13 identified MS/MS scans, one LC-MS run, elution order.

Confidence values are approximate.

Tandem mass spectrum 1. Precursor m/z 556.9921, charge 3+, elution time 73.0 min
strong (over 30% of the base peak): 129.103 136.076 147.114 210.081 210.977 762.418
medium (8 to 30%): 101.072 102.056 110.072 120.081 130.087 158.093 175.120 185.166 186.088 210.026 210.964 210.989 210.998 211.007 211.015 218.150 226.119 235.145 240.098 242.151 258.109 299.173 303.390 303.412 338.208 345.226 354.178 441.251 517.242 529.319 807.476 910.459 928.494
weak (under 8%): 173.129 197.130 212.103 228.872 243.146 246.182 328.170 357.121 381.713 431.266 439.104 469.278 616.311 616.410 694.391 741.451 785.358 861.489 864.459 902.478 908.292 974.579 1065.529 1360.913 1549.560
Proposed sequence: KPKDPQLVPQQYVK as its M+1 isotope (prob. 90%)
Modified residues: none; Formula: C77H126N20O21; Explained intensity: 36%; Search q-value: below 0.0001; Protein: von Willebrand factor A domain-containing protein 8 (c12.2, Q9W347); Species: Drosophila melanogaster; Residues the ladder does not order: K1-D4, P5-Q6, P9-Y12
Marked peaks: Q immonium at 101.072, y1-H2O at 129.103, y1-NH3 at 130.087, Y immonium at 136.076, y1 at 147.114, b4++ at 235.145, y2 at 246.182, PQQ internal at 354.178, y6++ at 381.713, b4 at 469.278, PQQY internal at 517.242, PQQYV internal at 616.311, b6 at 694.391, y6 at 762.418, b7 at 807.476, y7 at 861.489, y8 at 974.579

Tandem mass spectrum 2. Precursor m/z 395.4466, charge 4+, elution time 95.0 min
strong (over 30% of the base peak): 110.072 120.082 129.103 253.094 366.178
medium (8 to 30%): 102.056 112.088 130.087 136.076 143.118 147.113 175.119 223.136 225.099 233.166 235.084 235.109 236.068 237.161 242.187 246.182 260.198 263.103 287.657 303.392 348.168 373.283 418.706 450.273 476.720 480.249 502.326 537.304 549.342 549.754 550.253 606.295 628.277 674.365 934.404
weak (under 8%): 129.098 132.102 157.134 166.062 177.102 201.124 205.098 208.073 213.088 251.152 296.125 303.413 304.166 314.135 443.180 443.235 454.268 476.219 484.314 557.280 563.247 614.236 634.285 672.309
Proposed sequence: IDHLFDFDENRR as its M+2 isotope (prob. 99%)
Modified residues: none; Formula: C69H101N21O22; Explained intensity: 40%; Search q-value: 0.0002; Protein: Mitochondrial ribonuclease P protein 1 homolog (rswl, Q7JUX9); Species: Drosophila melanogaster; Residues the ladder does not order: I1-H3, F7-D8, N10-R11
Marked peaks: E immonium at 102.056, H immonium at 110.072, R-NH3 immonium at 112.088, F immonium at 120.082, y1 at 175.119, a2 at 201.124, y3++ at 223.136, y4++ at 287.657, b3-H2O at 348.168, b3 at 366.178, y6++ at 418.706, y7++ at 476.219, y7++ isotope at 476.720, y8++ at 549.754, y8++ isotope at 550.253, y4-NH3 at 557.280, y9++ at 606.295, y5-NH3 at 672.309, y7-NH3 at 934.404

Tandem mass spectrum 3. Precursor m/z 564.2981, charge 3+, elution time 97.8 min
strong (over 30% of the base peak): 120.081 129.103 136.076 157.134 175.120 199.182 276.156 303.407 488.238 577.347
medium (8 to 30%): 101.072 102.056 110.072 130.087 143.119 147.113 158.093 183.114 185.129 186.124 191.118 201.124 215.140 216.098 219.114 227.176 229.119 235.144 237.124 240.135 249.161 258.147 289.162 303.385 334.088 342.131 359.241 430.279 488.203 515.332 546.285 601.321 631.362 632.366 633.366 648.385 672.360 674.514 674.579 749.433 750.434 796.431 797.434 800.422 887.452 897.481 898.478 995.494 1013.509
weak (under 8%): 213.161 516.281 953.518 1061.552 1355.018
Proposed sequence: LIAGTFAESGAAIPDEK as its M+1 isotope (prob. 99%)
Modified residues: none; Formula: C75H120N18O26; Explained intensity: 37%; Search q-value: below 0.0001; Protein: Rhythmically expressed gene 2 protein (Reg-2, Q94915); Species: Drosophila melanogaster; Residues the ladder does not order: A3-E8, G10-A11, P14-D15
Marked peaks: E immonium at 102.056, F immonium at 120.081, y1-H2O at 129.103, y1-NH3 at 130.087, y1 at 147.113, a2 at 199.182, SGA internal at 216.098, b2 at 227.176, y2-H2O at 258.147, y2 at 276.156, PDE internal at 342.131, y4 at 488.238, y5 at 601.321, y6 at 672.360, y8 at 800.422, y9 at 887.452

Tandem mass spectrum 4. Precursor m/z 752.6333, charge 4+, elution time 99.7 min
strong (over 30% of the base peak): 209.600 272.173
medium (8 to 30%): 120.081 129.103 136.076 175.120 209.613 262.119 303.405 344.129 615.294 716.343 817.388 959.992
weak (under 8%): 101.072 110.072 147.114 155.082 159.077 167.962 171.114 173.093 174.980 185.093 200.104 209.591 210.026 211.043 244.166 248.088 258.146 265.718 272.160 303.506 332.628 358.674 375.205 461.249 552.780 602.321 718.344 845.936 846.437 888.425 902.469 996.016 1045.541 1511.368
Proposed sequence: FNIKNEQTEGRPLYLDAQATTPMDPR as its M+2 isotope (prob. 90%)
Modified residues: none; Formula: C130H205N37O43S; Explained intensity: 60%; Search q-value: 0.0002; Residues the ladder does not order: F1-N2, K4-Y14, A17-Q18, P22-D24
Marked peaks: Q immonium at 101.072, F immonium at 120.081, Y immonium at 136.076, AT-H2O internal at 155.082, AT internal at 173.093, y1 at 175.120, AQ internal at 200.104, b2 at 262.119, y2 at 272.173, PMD internal at 344.129, y6++ at 358.674, b3 at 375.205, PLYLD internal at 602.321, y5 at 615.294, y6 at 716.343, y7 at 817.388, b14++ at 845.936, b14++ isotope at 846.437, y8 at 888.425, b15++ at 902.469, b16++ at 959.992

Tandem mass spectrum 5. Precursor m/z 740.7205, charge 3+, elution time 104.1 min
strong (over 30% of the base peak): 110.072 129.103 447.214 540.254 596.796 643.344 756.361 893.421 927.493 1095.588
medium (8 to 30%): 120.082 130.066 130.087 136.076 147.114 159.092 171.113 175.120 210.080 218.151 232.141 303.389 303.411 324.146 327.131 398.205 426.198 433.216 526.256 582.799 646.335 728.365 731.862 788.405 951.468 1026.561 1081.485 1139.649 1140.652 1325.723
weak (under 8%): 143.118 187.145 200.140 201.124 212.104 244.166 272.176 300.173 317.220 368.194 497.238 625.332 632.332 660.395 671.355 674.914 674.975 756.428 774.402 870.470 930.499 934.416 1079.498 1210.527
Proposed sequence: FREWHHWLVGNIPGGDVAK as its M+2 isotope (prob. 99%)
Modified residues: none; Formula: C104H148N30O25; Explained intensity: 77%; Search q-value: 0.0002; Protein: GH25425p (Dmel\CG6180, Q9VK60); Species: Drosophila melanogaster; Residues the ladder does not order: F1-E3, W4-H5, P13-D16
Marked peaks: H immonium at 110.072, F immonium at 120.082, y1-H2O at 129.103, y1-NH3 at 130.087, VA-CO internal at 143.118, y1 at 147.114, W immonium at 159.092, VA internal at 171.113, y2-H2O at 200.140, y2-NH3 at 201.124, PGG internal at 212.104, y2 at 218.151, WL-CO internal at 272.176, WL internal at 300.173, y3 at 317.220, WH internal at 324.146, PGGD internal at 327.131, PGGDV internal at 426.198, b3 at 433.216, b6++ at 447.214, PGGDVA internal at 497.238, b7++ at 540.254, b8++ at 596.796, y7-H2O at 625.332, y7 at 643.344, b9++ at 646.335, a5 at 728.365, b11++ at 731.862, b5 at 756.361, y8 at 756.428, b12++ at 788.405, y9 at 870.470, b6 at 893.421, y10 at 927.493, b16++ at 951.468, y11 at 1026.561, b7 at 1079.498, y12 at 1139.649, y12 isotope at 1140.652, y13 at 1325.723

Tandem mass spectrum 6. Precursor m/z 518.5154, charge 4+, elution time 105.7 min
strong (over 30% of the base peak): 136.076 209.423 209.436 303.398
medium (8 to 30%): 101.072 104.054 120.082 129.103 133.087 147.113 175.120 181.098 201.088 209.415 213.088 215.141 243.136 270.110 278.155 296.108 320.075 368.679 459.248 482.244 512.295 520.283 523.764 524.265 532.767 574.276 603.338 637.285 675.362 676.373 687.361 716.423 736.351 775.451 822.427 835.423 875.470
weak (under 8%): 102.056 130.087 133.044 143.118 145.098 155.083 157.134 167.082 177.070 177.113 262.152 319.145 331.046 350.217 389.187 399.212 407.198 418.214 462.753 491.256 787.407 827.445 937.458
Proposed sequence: NRHNDVVQTMAQGVIEMK as its M+1 isotope (prob. 99%)
Modified residues: none; Formula: C85H144N28O28S2; Explained intensity: 34%; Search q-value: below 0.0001; Protein: [Pyruvate dehydrogenase (acetyl-transferring)] kinase, mitochondrial (Pdk, P91622); Species: Drosophila melanogaster; Residues the ladder does not order: N1-D5, A11-Q12, G13-V14
Marked peaks: Q immonium at 101.072, E immonium at 102.056, M immonium at 104.054, y1-H2O at 129.103, y1-NH3 at 130.087, y1 at 147.113, y2 at 278.155, b5++ at 319.145, b6++ at 368.679, y3-H2O at 389.187, y3 at 407.198, b7++ at 418.214, b8++ at 482.244, y4 at 520.283, b9-H2O++ at 523.764, b9-H2O++ isotope at 524.265, b9++ at 532.767, b5 at 637.285, y6 at 676.373, b6 at 736.351, y7-NH3 at 787.407, b7 at 835.423, y8 at 875.470

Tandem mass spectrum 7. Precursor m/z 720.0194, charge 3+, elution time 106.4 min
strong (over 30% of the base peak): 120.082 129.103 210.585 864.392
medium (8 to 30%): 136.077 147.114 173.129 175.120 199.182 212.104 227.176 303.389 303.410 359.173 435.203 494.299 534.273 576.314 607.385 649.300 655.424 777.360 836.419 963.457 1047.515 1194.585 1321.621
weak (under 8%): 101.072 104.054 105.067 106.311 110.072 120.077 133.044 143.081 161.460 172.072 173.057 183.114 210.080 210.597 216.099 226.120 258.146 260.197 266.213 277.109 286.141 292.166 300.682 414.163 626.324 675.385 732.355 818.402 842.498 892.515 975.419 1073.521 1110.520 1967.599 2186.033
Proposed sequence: YKSQSEIPNFVSQDVMER as its M+1 isotope (prob. 99%)
Modified residues: none; Formula: C93H145N25O32S; Explained intensity: 50%; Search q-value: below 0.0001; Protein: UPF0389 protein CG9231 (CG9231, Q9VW12); Species: Drosophila melanogaster; Residues the ladder does not order: Y1-K2, S3-I7, P8-N9, M16-E17
Marked peaks: Q immonium at 101.072, M immonium at 104.054, F immonium at 120.082, Y immonium at 136.077, y1 at 175.120, PN internal at 212.104, SQ internal at 216.099, b2 at 292.166, PNF internal at 359.173, y3 at 435.203, y4 at 534.273, y5 at 649.300, y6 at 777.360, b7-H2O at 818.402, b7 at 836.419, y7 at 864.392, y8 at 963.457, b9 at 1047.515, y9 at 1110.520, b10 at 1194.585, y11 at 1321.621

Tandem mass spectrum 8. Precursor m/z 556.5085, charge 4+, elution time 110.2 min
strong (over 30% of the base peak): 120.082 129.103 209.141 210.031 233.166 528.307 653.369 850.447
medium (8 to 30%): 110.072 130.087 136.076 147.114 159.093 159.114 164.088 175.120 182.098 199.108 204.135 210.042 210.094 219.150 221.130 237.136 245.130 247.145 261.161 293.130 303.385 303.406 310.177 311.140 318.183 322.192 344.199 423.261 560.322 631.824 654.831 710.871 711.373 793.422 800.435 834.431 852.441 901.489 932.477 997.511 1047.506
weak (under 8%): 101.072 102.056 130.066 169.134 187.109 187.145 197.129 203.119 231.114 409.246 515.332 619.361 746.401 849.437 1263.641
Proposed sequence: VSC(+57.02)KDEAGNDVDWWHLYK as its M+1 isotope (prob. 90%)
Modified residues: carbamidomethylation on C3; Formula: C99H140N26O31S; Explained intensity: 22%; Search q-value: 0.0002; Protein: GH10876p (DNaseII, Q7JYM9); Species: Drosophila melanogaster; Residues the ladder does not order: V1-S2, C3-V11
Marked peaks: E immonium at 102.056, H immonium at 110.072, y1-H2O at 129.103, y1-NH3 at 130.087, Y immonium at 136.076, y1 at 147.114, W immonium at 159.093, a2 at 159.114, b2 at 187.109, y2 at 310.177, y3 at 423.261, y4 at 560.322, y5 at 746.401, y6 at 932.477, y7 at 1047.506

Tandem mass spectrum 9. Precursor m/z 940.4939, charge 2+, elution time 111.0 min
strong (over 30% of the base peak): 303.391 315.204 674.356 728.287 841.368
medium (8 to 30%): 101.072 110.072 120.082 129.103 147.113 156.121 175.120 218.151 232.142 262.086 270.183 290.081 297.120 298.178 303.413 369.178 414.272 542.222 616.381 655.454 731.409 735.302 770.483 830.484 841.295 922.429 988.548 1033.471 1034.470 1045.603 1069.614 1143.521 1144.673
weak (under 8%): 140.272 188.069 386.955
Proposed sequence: GSSTC(+57.02)ELVFQDLKVPAK as its M+1 isotope (prob. 99%)
Modified residues: carbamidomethylation on C5; Formula: C82H135N21O27S; Explained intensity: 39%; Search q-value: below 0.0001; Protein: Isovaleryl-CoA dehydrogenase, mitochondrial (Ivd, Q9VSL9); Species: Drosophila melanogaster; Residues the ladder does not order: G1-L7, F9-Q10, L12-K13
Marked peaks: Q immonium at 101.072, F immonium at 120.082, y1-H2O at 129.103, y1 at 147.113, y2 at 218.151, y3-NH3 at 298.178, y3 at 315.204, y4 at 414.272, y6 at 655.454, b7 at 735.302, y7 at 770.483, y9 at 1045.603, y10 at 1144.673

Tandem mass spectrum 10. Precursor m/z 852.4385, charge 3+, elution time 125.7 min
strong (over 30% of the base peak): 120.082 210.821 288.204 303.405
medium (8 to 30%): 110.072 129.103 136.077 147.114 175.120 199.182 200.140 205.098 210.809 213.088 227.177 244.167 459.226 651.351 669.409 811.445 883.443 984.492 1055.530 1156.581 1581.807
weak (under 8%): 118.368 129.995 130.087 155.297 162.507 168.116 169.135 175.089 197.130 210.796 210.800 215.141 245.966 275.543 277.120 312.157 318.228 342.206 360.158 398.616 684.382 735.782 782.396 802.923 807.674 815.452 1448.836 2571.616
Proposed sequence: VPDFVSEAKPSQLTATTMTFDIR as its M+1 isotope (prob. 99%)
Modified residues: none; Formula: C113H180N28O37S; Explained intensity: 32%; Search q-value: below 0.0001; Residues the ladder does not order: V1-P2, V5-K9, P10-L13, T19-D21
Marked peaks: F immonium at 120.082, a2 at 169.135, y1 at 175.120, b2 at 197.130, y2 at 288.204, b3 at 312.157, PDF internal at 360.158, b4 at 459.226, y5 at 651.351, y6 at 782.396, y7 at 883.443, y8 at 984.492, y9 at 1055.530, y10 at 1156.581, y14 at 1581.807

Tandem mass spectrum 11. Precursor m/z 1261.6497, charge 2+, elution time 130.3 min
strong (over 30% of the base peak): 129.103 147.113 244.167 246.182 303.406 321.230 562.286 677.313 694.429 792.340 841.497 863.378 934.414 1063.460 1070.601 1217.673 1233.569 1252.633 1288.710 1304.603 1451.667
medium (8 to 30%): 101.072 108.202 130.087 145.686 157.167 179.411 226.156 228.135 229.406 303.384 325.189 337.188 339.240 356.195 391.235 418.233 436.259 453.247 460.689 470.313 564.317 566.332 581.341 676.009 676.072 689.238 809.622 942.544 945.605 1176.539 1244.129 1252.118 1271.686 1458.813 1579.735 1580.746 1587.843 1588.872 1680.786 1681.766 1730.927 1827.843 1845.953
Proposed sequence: KPLNQIFTQFAGLEAADDGSGDVK as its M+1 isotope (prob. 90%)
Modified residues: none; Formula: C111H173N29O38; Explained intensity: 76%; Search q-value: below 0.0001; Protein: 2-oxoglutarate dehydrogenase, mitochondrial (Ogdh1, A8JNU6); Species: Drosophila melanogaster; Residues the ladder does not order: K1-P2, N4-Q5, G19-S20, G21-D22
Marked peaks: Q immonium at 101.072, y1-H2O at 129.103, y1-NH3 at 130.087, y1 at 147.113, b2 at 226.156, LN internal at 228.135, y2 at 246.182, b3-H2O at 321.230, PLN internal at 325.189, b3 at 339.240, LNQ internal at 356.195, y4 at 418.233, b4-NH3 at 436.259, PLNQ internal at 453.247, y6 at 562.286, b5-NH3 at 564.317, PLNQI internal at 566.332, b5 at 581.341, y7 at 677.313, b6 at 694.429, y8 at 792.340, b7 at 841.497, y9 at 863.378, y10 at 934.414, b8 at 942.544, y11 at 1063.460, b9 at 1070.601, y12 at 1176.539, b10 at 1217.673, y13 at 1233.569, parent-NH3++ at 1252.633, b11-NH3 at 1271.686, b11 at 1288.710, y14 at 1304.603, y15 at 1451.667, b13 at 1458.813, y16 at 1579.735, y16 isotope at 1580.746, y17 at 1680.786, y18 at 1827.843

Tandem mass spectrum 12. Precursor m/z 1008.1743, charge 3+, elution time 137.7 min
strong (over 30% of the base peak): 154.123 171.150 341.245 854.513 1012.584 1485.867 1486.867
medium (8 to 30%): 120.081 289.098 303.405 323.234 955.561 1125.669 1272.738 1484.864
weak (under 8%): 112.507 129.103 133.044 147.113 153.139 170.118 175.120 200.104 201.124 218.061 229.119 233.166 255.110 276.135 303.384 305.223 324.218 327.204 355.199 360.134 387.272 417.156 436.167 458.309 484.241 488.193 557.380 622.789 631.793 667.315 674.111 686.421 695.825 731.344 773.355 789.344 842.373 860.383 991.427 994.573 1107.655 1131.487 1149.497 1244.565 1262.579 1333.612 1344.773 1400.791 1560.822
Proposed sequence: SPGITDSMAMGTIAGAC(+57.02)GAFIGTPAEVALVR as its M+1 isotope (prob. 98%)
Modified residues: carbamidomethylation on C17; Formula: C129H213N35O42S3; Explained intensity: 41%; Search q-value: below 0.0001; Protein: Mitochondrial 2-oxoglutarate/malate carrier protein (Dmel\CG1907, Q9VAJ9); Species: Drosophila melanogaster; Residues the ladder does not order: S1-I4, T5-M8, G11-T12, G15-A16, G18-A19, P24-A25, L29-V30
Marked peaks: F immonium at 120.081, C(cam) immonium at 133.044, y1 at 175.120, AGA internal at 200.104, GAF internal at 276.135, GAC(+57.02) internal at 289.098, a4 at 327.204, b4 at 355.199, AGAC(+57.02) internal at 360.134, y3 at 387.272, C(+57.02)GAF internal at 436.167, y4 at 458.309, PGITD internal at 484.241, y5 at 557.380, y6 at 686.421, b8 at 789.344, b9-H2O at 842.373, y8 at 854.513, b9 at 860.383, y9 at 955.561, b10 at 991.427, y10-H2O at 994.573, y10 at 1012.584, y11-H2O at 1107.655, y11 at 1125.669, b12-H2O at 1131.487, b12 at 1149.497, b13-H2O at 1244.565, b13 at 1262.579, y12 at 1272.738, b14 at 1333.612, y14 at 1400.791, y15 at 1560.822

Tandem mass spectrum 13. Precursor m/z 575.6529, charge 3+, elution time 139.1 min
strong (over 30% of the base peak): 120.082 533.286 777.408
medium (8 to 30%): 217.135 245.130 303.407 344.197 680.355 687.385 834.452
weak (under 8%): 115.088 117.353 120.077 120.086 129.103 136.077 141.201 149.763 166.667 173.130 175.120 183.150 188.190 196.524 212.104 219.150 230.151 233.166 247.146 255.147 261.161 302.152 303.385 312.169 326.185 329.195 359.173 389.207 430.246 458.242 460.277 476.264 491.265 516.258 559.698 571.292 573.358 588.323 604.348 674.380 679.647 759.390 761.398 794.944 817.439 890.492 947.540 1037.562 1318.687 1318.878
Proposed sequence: TKNPFVFLPFGFGPR as its M+1 isotope (prob. 99%)
Modified residues: none; Formula: C86H122N20O18; Explained intensity: 80%; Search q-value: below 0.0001; Protein: Probable cytochrome P450 12a5, mitochondrial (Cyp12a5, Q9VE01); Species: Drosophila melanogaster; Residues the ladder does not order: T1-K2, P4-V6, G13-P14
Marked peaks: F immonium at 120.082, y1 at 175.120, NP internal at 212.104, PF-CO internal at 217.135, FV-CO internal at 219.150, b2 at 230.151, FL-CO internal at 233.166, PF internal at 245.130, FV internal at 247.146, y2-NH3 at 255.147, FL internal at 261.161, PFG internal at 302.152, y3-NH3 at 312.169, b3-H2O at 326.185, y3 at 329.195, b3 at 344.197, NPF internal at 359.173, y7++ at 389.207, NPFV internal at 458.242, y4 at 476.264, PFVF internal at 491.265, y5-NH3 at 516.258, y5 at 533.286, b5-NH3 at 571.292, PFVFL internal at 604.348, y6 at 680.355, b6 at 687.385, y7 at 777.408, b7 at 834.452, y8 at 890.492, b8 at 947.540, y9 at 1037.562

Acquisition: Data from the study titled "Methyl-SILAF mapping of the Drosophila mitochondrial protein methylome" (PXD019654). Derived from Drosophila melanogaster. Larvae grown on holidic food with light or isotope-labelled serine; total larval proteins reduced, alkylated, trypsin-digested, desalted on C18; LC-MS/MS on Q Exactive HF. Enzyme: trypsin. Fragmented by HCD.